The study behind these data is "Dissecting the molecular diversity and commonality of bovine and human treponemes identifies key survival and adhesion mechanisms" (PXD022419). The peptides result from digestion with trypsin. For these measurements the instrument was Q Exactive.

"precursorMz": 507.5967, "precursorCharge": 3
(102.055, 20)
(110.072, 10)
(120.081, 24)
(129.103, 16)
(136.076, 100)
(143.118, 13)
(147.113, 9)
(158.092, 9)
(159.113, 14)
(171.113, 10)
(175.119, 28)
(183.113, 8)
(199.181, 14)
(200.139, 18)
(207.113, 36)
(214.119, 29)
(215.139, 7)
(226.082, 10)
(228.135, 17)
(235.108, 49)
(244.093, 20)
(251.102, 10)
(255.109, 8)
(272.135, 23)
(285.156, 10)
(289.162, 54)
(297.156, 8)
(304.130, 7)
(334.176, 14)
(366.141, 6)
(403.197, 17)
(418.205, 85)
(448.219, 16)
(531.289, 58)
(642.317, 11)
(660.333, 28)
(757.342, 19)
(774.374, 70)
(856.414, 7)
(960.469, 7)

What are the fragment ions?
175.12 is y1+, 289.16 is y2+, 418.21 is y3+, 531.29 is y4+, 660.33 is y5+, 774.37 is y6+, 960.47 is y8+, 235.11 is b2+, 334.18 is b3+, 448.22 is b4+, 158.09 is y1-NH3+, 272.14 is y2-NH3+, 642.32 is y5-H2O+, 757.34 is y6-NH3+, 856.41 is y7-NH3+, 207.11 is a2+, 143.12 is AV-CO internal, 171.11 is AV internal, 200.14 is NI-CO internal, 214.12 is VN internal, 226.08 is NE-H2O internal, 228.14 is NI internal, 244.09 is NE internal, 285.16 is AVN internal, 102.06 is immonium E, 136.08 is immonium Y

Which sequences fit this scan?
YAVNISVNEIENR
Certainty: 99%

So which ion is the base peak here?
mz=136.076; ion=immonium Y; description=the immonium ion of tyrosine

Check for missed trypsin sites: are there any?
The peptide contains none.